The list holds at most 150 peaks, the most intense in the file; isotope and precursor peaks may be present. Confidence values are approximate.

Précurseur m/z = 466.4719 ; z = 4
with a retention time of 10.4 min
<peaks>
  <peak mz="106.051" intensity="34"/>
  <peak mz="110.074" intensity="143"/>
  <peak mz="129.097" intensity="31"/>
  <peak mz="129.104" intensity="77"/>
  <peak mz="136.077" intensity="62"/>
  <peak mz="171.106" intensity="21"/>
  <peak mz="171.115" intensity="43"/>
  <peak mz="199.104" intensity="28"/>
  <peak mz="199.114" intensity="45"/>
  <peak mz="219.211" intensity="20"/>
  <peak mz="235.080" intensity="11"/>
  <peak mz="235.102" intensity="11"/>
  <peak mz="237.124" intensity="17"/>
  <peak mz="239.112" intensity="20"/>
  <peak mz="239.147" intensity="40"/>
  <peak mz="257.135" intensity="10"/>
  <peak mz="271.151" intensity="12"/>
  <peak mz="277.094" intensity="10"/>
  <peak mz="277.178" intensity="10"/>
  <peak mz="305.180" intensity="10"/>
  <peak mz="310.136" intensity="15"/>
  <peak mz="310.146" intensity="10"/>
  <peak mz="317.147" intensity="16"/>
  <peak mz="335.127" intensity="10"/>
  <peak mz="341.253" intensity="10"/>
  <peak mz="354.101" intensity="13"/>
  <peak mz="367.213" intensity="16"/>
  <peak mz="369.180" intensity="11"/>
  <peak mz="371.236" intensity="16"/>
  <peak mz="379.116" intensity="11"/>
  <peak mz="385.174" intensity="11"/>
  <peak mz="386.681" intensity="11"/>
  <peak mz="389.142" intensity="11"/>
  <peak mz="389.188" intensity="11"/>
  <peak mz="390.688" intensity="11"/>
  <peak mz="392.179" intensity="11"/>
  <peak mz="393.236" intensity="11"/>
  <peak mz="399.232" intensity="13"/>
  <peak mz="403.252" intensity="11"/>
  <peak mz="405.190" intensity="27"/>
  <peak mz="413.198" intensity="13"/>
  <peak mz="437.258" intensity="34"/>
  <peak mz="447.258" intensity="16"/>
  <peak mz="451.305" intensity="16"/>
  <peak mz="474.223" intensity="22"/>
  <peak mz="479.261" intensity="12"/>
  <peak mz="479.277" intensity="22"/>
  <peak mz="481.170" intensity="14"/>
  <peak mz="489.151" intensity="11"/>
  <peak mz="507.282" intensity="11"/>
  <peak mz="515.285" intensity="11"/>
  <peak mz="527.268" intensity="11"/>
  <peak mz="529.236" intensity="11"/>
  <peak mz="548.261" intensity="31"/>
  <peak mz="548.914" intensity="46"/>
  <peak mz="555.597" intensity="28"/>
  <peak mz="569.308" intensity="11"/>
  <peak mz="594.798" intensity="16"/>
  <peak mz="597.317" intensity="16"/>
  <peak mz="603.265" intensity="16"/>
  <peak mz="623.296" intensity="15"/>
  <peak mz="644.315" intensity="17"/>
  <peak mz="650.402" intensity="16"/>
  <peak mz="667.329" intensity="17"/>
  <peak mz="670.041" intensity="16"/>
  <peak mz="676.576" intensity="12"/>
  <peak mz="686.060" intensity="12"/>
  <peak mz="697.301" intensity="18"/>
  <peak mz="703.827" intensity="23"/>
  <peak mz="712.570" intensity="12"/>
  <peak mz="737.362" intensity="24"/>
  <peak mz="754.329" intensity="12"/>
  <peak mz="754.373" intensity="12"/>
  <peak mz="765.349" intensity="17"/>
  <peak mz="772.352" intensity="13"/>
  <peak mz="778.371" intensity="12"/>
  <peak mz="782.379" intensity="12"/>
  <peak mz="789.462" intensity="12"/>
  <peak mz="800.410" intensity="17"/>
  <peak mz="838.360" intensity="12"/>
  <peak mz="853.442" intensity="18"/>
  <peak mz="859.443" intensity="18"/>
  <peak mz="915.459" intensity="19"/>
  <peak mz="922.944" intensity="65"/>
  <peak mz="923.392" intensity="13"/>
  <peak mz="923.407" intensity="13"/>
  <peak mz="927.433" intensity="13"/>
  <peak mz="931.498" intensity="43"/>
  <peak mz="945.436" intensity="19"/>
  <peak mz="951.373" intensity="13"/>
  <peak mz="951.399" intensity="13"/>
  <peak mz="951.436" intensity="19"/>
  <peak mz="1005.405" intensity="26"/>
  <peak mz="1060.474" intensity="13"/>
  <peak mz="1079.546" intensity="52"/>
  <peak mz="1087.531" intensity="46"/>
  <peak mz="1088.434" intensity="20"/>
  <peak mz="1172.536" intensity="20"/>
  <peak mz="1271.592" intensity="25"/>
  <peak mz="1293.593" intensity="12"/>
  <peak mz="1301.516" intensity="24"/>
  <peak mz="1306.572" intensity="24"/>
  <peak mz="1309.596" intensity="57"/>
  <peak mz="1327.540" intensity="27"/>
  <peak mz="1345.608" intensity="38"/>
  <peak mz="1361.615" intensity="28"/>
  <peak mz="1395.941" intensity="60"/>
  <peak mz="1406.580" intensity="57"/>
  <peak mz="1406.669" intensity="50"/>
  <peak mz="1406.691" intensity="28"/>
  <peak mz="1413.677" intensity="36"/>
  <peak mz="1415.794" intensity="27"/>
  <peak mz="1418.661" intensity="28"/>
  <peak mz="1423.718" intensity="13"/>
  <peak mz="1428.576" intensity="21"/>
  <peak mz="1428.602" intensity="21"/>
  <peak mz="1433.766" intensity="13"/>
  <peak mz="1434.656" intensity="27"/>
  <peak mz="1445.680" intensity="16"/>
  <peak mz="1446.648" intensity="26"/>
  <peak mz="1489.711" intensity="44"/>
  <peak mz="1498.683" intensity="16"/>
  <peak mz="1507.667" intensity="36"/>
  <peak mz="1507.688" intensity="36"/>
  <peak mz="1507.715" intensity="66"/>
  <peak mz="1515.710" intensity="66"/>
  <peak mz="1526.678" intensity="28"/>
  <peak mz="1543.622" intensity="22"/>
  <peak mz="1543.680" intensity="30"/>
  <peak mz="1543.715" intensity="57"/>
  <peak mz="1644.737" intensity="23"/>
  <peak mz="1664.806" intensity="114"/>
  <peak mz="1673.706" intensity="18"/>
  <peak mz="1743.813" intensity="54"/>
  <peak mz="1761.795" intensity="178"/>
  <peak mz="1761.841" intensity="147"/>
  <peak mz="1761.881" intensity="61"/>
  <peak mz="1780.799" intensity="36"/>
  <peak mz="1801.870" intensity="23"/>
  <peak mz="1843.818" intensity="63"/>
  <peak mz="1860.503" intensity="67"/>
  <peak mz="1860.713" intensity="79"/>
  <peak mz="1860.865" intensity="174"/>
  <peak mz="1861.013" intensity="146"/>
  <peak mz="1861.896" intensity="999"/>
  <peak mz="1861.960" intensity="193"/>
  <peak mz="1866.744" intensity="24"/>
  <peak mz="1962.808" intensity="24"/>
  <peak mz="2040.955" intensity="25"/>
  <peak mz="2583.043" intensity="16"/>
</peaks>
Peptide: TPTEKDEYACRVNHVT 95%
Molecular formula: C78H123N23O28S; Monoisotopic mass: 1861.8629 Da; Precursor mass error: -2.3 ppm; Share of listed intensity explained: 16%; Backbone bonds with an ion: 10 of 15; Protein match: Beta-2-microglobulin (B2M, P61769); Order taken from the database: D6-R11
Peak labels:
1761.841 y15+
110.074 imm. H
1664.806 y14+
136.077 imm. Y
1743.813 b15+
548.914 b14+++
1489.711 b13-H2O+
171.115 a2+
1507.688 b13+
555.597 y14+++
199.104 b2+
1434.656 y12+
1306.572 y11+
1644.737 b14+
697.301 b12++
782.379 y13++
754.329 b13++
569.308 y5+
392.179 b7-H2O++

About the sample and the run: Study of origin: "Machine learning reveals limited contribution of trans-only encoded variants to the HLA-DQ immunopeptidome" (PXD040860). The material is from Homo sapiens. Recorded for this sample: run type: fraction series; strain: IHW09052; material: HLA-homozygous B lymphoblastoid cells; medium: RPMI with 15% fetal bovine serum and sodium pyruvate; extract: HLA-DQ-bound peptides (SPVL3 antibody affinity eluate); fraction: RP-HPLC fraction 26. No enzymatic digestion preceded the measurement of these peptides. These spectra were measured on TripleTOF 5600.